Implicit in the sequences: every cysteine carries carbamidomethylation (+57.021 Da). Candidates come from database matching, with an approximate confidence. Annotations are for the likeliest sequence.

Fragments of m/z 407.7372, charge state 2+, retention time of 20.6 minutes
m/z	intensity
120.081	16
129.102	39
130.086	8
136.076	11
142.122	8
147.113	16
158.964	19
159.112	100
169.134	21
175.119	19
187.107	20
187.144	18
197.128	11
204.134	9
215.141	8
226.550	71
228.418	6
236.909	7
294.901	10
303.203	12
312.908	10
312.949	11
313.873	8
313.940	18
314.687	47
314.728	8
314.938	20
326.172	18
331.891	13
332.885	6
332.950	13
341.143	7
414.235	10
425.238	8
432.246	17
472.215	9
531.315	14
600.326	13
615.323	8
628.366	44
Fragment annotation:
129.102 y1-H2O
130.086 y1-NH3
147.113 y1
159.112 a2
169.134 int. VP-CO
187.107 b2
197.128 int. VP
204.134 y2
303.203 y3
314.687 y6++
326.172 int. PVE
414.235 y4-H2O
425.238 int. VPVE
432.246 y4
531.315 y5
628.366 y6
Putative peptide: SVPVEVGK
Confidence in the match: 99%
Alternative assignments: none
Mods: none
Molecular formula: C36H63N9O12
Explained intensity: 54%
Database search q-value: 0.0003
Source protein: Isoleucine--tRNA ligase, cytoplasmic (FOMPIDRAFT_38640, S8DYD4)
Protein positions: 1045-1052
Neutral mass: 813.460 Da
Order taken from the database: S1-V2

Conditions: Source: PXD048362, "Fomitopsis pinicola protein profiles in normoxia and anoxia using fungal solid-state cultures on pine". The sample was taken from Fomitopsis pinicola. The digesting enzyme was trypsin. Measurements were performed with Orbitrap Exploris 480 as the instrument.